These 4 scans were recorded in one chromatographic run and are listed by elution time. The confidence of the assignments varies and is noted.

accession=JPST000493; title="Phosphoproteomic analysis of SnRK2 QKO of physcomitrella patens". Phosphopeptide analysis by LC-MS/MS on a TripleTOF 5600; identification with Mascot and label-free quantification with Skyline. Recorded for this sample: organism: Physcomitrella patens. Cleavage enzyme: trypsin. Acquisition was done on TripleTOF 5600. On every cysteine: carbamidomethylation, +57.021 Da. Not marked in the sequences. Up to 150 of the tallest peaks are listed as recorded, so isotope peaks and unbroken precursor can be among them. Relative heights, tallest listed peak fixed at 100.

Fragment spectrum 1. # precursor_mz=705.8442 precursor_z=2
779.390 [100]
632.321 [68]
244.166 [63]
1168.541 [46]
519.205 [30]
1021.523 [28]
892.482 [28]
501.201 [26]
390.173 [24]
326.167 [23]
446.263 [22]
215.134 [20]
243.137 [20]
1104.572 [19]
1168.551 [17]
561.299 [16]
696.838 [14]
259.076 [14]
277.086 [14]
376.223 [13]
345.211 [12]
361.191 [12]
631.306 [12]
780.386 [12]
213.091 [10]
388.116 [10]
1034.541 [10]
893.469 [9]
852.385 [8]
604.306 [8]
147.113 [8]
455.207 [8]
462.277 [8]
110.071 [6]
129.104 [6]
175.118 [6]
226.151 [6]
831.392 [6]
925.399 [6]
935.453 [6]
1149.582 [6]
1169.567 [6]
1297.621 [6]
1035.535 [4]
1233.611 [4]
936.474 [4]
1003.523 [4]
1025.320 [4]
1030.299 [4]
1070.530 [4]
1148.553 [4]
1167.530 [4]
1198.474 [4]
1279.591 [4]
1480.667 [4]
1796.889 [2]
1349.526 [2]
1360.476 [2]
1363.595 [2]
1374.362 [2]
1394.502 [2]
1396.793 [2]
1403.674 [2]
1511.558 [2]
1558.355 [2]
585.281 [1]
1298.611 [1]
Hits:
#1 IEM(+15.99)ELFADTTPK, high, 99%
Theoretical neutral mass: 1409.6748 Da
Residues whose order the peaks leave open: none
Ion assignments: 147.11 [y1], 244.17 [y2], 345.21 [y3], 446.26 [y4], 561.30 [y5], 632.32 [y6], 779.39 [y7], 892.48 [y8], 1021.52 [y9], 1168.55 [y10], 1297.62 [y11], 243.14 [b2], 390.17 [b3], 519.21 [b4], 1167.53 [b10], 129.10 [y1-H2O], 1003.52 [y9-H2O], 1233.61 [y11-CH4SO], 1279.59 [y11-H2O], 501.20 [b4-H2O], 696.84 [precursor-H2O++], 259.08 [int. EM(+15.99)-H2O], 277.09 [int. EM(+15.99)]

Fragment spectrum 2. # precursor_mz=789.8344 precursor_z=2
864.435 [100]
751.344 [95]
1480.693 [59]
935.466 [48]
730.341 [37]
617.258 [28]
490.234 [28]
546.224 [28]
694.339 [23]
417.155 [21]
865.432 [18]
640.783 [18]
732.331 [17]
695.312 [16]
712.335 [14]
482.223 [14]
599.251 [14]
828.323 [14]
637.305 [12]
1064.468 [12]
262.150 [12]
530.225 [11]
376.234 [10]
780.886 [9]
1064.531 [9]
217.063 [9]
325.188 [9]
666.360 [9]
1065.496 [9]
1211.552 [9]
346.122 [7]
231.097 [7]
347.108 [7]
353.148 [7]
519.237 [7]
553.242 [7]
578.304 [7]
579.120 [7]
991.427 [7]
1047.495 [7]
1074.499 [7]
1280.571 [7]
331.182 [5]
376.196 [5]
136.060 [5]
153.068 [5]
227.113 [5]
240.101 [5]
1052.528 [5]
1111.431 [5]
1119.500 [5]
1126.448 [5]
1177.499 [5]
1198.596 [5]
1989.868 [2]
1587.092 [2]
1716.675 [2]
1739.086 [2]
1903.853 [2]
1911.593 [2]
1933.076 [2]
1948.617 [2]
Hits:
#1 SLS(+79.97)M(+15.99)EALGGFNNSR, medium, 80%
#2 S(+79.97)LSM(+15.99)EALGGFNNSR, very low, 20%
The site of the modification is ambiguous.
Ion assignments (best match): 262.15 [y2], 376.20 [y3], 490.23 [y4], 637.31 [y5], 694.34 [y6], 751.34 [y7], 864.44 [y8], 935.47 [y9], 1064.53 [y10], 1211.55 [y11], 828.32 [b7], 1047.50 [y10-NH3], 1280.57 [y12-H3PO4], 640.78 [y12-H3PO4++], 546.22 [b5-H3PO4], 617.26 [b6-H3PO4], 730.34 [b7-H3PO4], 865.43 [y8 iso1]

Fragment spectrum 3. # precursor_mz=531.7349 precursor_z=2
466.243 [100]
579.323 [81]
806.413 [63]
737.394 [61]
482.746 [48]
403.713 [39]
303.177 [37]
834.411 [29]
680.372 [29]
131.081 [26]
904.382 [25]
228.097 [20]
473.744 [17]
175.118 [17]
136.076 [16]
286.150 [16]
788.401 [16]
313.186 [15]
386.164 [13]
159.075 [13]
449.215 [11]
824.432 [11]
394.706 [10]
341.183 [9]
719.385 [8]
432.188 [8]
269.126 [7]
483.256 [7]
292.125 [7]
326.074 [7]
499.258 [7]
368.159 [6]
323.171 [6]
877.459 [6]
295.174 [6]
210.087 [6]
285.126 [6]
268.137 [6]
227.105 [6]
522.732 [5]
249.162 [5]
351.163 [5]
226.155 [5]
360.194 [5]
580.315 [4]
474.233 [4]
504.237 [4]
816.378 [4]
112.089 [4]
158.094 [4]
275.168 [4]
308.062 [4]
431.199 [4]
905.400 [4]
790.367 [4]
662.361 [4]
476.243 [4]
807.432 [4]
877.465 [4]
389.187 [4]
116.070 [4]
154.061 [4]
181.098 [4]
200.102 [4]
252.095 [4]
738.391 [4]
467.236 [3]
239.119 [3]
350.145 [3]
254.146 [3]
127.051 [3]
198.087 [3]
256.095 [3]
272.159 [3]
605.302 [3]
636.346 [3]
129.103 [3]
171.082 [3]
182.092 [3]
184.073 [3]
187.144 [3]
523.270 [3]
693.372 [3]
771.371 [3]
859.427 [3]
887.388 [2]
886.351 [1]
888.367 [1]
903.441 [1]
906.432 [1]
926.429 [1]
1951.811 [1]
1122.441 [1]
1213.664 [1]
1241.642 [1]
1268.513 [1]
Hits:
#1 SAS(+79.97)GTLYQR, high, 99%
Theoretical neutral mass: 1061.4543 Da
Residues whose order the peaks leave open: S1-A2
Ion assignments: 175.12 [y1], 303.18 [y2], 466.24 [y3], 579.32 [y4], 680.37 [y5], 737.39 [y6], 904.38 [y7], 159.08 [b2], 326.07 [b3], 158.09 [y1-NH3], 286.15 [y2-NH3], 449.22 [y3-NH3], 662.36 [y5-H2O], 719.39 [y6-H2O], 360.19 [y6-H2O++], 806.41 [y7-H3PO4], 403.71 [y7-H3PO4++], 877.46 [y8-H3PO4], 228.10 [b3-H3PO4], 308.06 [b3-H2O], 386.16 [b5-H3PO4], 790.37 [b8-H3PO4], 131.08 [a2], 482.75 [precursor-H3PO4++], 522.73 [precursor-H2O++], 272.16 [int. GTL], 136.08 [immonium Y], 738.39 [y6 iso1]

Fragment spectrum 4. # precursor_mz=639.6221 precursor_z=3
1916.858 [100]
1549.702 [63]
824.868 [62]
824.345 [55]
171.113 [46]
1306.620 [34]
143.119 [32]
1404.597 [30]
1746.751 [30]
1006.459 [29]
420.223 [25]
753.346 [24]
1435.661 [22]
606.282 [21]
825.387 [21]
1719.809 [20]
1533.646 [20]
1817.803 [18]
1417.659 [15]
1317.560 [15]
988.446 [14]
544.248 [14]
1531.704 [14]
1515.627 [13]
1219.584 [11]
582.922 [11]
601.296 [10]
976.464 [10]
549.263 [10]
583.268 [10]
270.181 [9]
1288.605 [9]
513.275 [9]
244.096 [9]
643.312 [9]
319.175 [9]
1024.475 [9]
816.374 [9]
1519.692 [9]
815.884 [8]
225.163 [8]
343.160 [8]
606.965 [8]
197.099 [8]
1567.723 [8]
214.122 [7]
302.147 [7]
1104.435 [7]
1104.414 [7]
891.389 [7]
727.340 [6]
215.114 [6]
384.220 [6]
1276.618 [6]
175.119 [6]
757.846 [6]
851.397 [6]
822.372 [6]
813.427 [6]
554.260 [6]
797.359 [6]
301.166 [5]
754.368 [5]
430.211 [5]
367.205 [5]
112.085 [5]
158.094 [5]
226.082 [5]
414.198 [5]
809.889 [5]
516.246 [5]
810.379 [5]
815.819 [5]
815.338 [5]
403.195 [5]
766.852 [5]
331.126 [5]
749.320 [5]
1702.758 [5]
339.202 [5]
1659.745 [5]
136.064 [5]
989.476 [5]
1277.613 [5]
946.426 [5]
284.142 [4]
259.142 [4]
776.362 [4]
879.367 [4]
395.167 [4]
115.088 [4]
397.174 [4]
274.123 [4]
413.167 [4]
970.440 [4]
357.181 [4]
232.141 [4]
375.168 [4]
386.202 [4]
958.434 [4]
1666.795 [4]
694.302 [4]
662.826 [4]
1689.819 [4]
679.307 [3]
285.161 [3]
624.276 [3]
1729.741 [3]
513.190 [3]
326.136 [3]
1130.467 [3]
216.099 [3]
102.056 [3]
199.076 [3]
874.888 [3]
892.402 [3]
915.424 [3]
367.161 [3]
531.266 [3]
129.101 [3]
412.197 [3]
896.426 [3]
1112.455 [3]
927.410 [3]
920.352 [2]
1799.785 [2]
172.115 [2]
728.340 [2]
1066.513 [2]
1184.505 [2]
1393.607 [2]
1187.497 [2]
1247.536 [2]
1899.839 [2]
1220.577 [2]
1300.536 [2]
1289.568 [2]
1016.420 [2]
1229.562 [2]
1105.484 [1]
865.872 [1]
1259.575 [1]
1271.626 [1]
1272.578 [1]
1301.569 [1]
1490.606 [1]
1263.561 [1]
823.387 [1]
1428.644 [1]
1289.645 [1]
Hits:
#1 VAVNESGRPSS(+79.97)FGETSGR, fairly high, 85%
#2 VAVNESGRPS(+79.97)SFGETSGR, very low, 15%
The site of the modification is ambiguous.
Theoretical neutral mass: 1915.8425 Da
Residues whose order the peaks leave open: G7-R8, P9-S10
Ion assignments (best match): 175.12 [y1], 232.14 [y2], 319.18 [y3], 420.22 [y4], 549.26 [y5], 606.28 [y6], 753.35 [y7], 920.35 [y8], 1104.44 [y10], 1317.56 [y12], 1404.60 [y13], 1533.65 [y14], 824.35 [y15++], 1746.75 [y16], 582.92 [y16+++], 1817.80 [y17], 171.11 [b2], 270.18 [b3], 384.22 [b4], 513.28 [b5], 813.43 [b8], 749.32 [b14++], 158.09 [y1-NH3], 215.11 [y2-NH3], 301.17 [y3-H2O], 302.15 [y3-NH3], 403.20 [y4-NH3], 822.37 [y8-H3PO4], 1006.46 [y10-H3PO4], 1219.58 [y12-H3PO4], 1300.54 [y12-NH3], 1306.62 [y13-H3PO4], 1435.66 [y14-H3PO4], 1515.63 [y14-H2O], 1549.70 [y15-H3PO4], 815.34 [y15-H2O++], 815.82 [y15-NH3++], 1729.74 [y16-NH3], 1719.81 [y17-H3PO4], 1799.79 [y17-H2O], 367.21 [b4-NH3], 583.27 [b6-NH3], 1066.51 [b11-H3PO4], 143.12 [a2], 606.97 [precursor-H3PO4+++], 1916.86 [precursor], 216.10 [int. NE-CO], 226.08 [int. NE-H2O], 244.10 [int. NE], 331.13 [int. NES], 343.16 [int. VNE], 414.20 [int. AVNE], 102.06 [immonium E], 172.12 [b2 iso1], 1220.58 [y12-H3PO4 iso1]